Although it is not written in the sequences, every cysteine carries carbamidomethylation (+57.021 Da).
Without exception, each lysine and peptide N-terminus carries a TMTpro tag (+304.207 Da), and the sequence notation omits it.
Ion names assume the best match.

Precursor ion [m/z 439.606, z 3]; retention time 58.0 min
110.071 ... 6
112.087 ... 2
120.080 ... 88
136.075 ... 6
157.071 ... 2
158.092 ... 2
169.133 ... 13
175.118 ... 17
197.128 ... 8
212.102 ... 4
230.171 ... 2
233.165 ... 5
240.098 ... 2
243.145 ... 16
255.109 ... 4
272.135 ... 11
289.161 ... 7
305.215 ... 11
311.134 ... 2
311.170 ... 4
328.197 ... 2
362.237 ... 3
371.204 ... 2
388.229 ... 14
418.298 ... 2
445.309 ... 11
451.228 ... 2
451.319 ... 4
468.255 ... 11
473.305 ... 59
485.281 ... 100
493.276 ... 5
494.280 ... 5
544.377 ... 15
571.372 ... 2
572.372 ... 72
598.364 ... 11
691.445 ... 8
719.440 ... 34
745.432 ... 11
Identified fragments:
175.118 y1 +R
289.161 y2 +N
388.229 y3 +V
485.281 y4 +P
243.145 y4(2+)
598.364 y5 +I
745.432 y6 +F
473.305 b2 +PA
572.372 b3 +V
719.440 b4 +F
158.092 y1-NH3
272.135 y2-NH3
371.204 y3-NH3
468.255 y4-NH3
445.309 a2
544.377 a3
691.445 a4
169.133 internal PV-CO
197.128 internal PV
311.170 internal PVN
112.087 imm R-NH3
120.080 imm F
305.215 intact tag
Best candidate: PAVFIPVNR (confident)
PTMs: only the fixed ones
Formula: C56[13C]7H102N14[15N]2O14
Theoretical neutral mass: 1315.7937 Da
Bonds covered: 7 of 8
Protein's organism: Homo sapiens
Neutral mass: 1315.796 Da
Residues whose order the peaks leave open: P1-A2

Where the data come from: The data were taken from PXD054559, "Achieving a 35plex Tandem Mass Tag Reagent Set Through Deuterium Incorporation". Taxon: Homo sapiens. Conditions of this sample: material: cells. Peptides were produced with trypsin as the protease. For these spectra the fragmentation method was HCD.